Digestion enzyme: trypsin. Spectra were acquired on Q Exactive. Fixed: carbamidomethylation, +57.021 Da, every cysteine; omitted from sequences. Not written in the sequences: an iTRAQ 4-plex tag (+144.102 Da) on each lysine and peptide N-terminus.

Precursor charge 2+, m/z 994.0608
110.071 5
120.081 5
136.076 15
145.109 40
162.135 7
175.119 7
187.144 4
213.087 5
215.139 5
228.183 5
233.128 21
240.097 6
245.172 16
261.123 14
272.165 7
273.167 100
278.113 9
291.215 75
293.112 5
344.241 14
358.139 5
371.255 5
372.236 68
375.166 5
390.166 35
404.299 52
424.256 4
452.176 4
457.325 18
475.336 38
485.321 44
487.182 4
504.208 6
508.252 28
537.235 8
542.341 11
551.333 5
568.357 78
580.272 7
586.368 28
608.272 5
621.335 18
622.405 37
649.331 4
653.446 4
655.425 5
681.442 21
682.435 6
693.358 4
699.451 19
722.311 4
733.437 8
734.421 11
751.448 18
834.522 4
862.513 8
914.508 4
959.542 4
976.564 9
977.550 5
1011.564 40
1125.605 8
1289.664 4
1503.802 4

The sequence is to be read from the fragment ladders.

For precursor m/z 994.0608 and charge 2+: neutral mass 1986.107 Da.

Start at 19.018 (water plus a proton) and follow the y series from the C-terminus:
y1 291.215: +272.197 = K(+144.10)
y2 404.299: +113.084 = L/I
y3 475.336: +71.037 = A
y4 622.405: +147.069 = F
y5 751.448: +129.043 = E
y6 914.508: +163.060 = Y
y7 1011.564: +97.056 = P
y8 1125.605: +114.041 = N
Step from the final y ion to the whole peptide (MH+): 861.51 = a gap, left open

b series, reading in from the N-terminus, initial value a proton (1.007):
b1 273.167: +272.160 = Q with the terminal +144.10
b2 372.236: +99.069 = V
b3 485.321: +113.085 = L/I
b4 586.368: +101.047 = T
b5 699.451: +113.083 = L/I
b6 862.513: +163.062 = Y
b7 976.564: +114.051 = N

It matches QVLTLYNPYEFALK, which is 1986.107 Da by calculation. These steps cannot tell L from I.

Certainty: 0.99
Peak annotations: {"291.22": "y1+", "404.30": "y2+", "475.34": "y3+", "622.41": "y4+", "751.45": "y5+", "914.51": "y6+", "1011.56": "y7+", "1125.61": "y8+", "273.17": "b1+", "372.24": "b2+", "485.32": "b3+", "586.37": "b4+", "699.45": "b5+", "862.51": "b6+", "976.56": "b7+", "733.44": "y5-H2O+", "734.42": "y5-NH3+", "568.36": "b4-H2O+", "681.44": "b5-H2O+", "245.17": "a1+", "344.24": "a2+", "457.33": "a3+", "834.52": "a6+", "187.14": "int(LT-CO)", "215.14": "int(LT)", "233.13": "int(PY-CO)", "261.12": "int(PY)", "278.11": "int(YN)", "293.11": "int(YE)", "375.17": "int(YNP)", "390.17": "int(PYE)", "504.21": "int(NPYE)", "537.24": "int(PYEF)", "608.27": "int(PYEFA)", "120.08": "F immonium", "136.08": "Y immonium", "145.11": "tag ion"}